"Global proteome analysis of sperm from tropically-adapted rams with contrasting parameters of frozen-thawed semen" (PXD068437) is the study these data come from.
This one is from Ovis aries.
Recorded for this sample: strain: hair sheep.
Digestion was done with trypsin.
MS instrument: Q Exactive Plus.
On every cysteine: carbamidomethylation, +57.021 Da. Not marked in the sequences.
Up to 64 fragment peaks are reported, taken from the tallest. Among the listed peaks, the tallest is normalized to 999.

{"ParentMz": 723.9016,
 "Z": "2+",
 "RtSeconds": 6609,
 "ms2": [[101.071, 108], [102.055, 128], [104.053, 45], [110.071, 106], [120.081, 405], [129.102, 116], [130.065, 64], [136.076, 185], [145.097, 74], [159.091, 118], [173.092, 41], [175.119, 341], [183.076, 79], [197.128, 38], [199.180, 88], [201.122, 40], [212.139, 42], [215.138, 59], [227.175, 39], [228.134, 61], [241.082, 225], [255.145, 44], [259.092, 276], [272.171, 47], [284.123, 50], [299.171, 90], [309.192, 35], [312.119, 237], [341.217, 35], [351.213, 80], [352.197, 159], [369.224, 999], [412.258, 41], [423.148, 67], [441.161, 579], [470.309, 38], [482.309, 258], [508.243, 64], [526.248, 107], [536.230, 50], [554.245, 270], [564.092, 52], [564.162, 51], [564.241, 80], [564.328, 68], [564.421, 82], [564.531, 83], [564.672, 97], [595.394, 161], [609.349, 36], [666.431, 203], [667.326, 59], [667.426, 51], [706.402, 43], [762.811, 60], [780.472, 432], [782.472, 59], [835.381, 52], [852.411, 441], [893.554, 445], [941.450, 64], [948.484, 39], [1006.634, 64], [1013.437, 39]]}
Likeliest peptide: (pyro)-QAEEILNAILPPR
Reliability: 0.99
Modifications: cyclisation to pyroglutamate on the N-terminus; Calculated monoisotopic mass: 1445.7878 Da; Error: +0.6 ppm; Backbone bonds with an ion: 11 of 12; Neutral mass: 1445.789 Da; Residues whose order the peaks leave open: Q1-A2
Identified fragments: 101.071 Imm-Q; 102.055 Imm-E; 175.119 y1; 183.076 b2; 199.180 IL-CO internal; 227.175 IL internal; 228.134 LN internal; 241.082 EE-H2O internal; 255.145 y2-NH3; 259.092 EE internal; 272.171 y2; 284.123 a3; 299.171 LNA internal; 312.119 b3; 341.217 ILN internal; 351.213 y3-H2O; 352.197 y3-NH3; 369.224 y3; 412.258 ILNA internal; 423.148 b4-H2O; 441.161 b4; 482.309 y4; 526.248 a5; 536.230 b5-H2O; 554.245 b5; 595.394 y5; 666.431 y6; 667.326 b6; 780.472 y7; 835.381 b8-NH3; 852.411 b8; 893.554 y8; 1006.634 y9